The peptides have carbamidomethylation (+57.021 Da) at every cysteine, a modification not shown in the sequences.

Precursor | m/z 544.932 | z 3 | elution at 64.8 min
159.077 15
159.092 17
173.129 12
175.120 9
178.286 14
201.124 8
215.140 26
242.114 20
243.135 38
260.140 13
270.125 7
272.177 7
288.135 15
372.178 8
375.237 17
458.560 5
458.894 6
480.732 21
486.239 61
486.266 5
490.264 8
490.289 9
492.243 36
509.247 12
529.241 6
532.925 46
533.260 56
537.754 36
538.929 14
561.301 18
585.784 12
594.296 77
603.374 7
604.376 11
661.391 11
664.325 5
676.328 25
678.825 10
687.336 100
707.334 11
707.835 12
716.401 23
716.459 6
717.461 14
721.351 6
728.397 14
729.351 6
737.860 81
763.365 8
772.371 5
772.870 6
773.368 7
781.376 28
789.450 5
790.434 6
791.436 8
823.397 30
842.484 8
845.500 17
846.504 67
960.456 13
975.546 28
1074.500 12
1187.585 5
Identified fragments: b2 at 159.077 | W immonium at 159.092 | internal SL-CO at 173.129 | y1 at 175.120 | internal SL at 201.124 | b3-H2O at 242.114 | internal TW-CO at 260.140 | internal TW-H2O at 270.125 | internal TW at 288.135 | y3 at 375.237 | y11+++ at 458.560 | y11+++ M+1 at 458.894 | y8++ at 480.732 | y4 at 490.264 | y12+++ at 492.243 | y9-NH3++ at 529.241 | y9++ at 537.754 | prec-H2O+++ at 538.929 | y5 at 561.301 | y10-NH3++ at 585.784 | y10++ at 594.296 | y6 at 676.328 | y11-NH3++ at 678.825 | y11++ at 687.336 | y12-NH3++ at 729.351 | y12++ at 737.860 | y13-H2O++ at 772.371 | y13-NH3++ at 772.870 | y13-NH3++ M+1 at 773.368 | y13++ at 781.376 | y7 at 823.397 | y8 at 960.456 | y9 at 1074.500 | y10 at 1187.585
Peptide: ASTWLNHFDADSLR (confidence 99%)
Modifications: none; Explained intensity: 56%; Cleavages seen: 12 of 13; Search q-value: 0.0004; Neutral mass: 1631.774 Da; Order not fixed by the main ion series: S12-L13

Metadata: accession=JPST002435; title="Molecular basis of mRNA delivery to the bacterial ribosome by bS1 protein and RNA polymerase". The sample was obtained from Escherichia coli. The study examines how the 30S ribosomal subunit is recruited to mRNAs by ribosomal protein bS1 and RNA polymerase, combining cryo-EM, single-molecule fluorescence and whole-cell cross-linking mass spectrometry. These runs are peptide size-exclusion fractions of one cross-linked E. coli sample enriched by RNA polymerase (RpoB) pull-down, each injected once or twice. Sample details: fraction: peptide SEC fraction 11. Digestion: trypsin. Acquisition details: instrument Orbitrap Fusion Lumos, fragmentation HCD.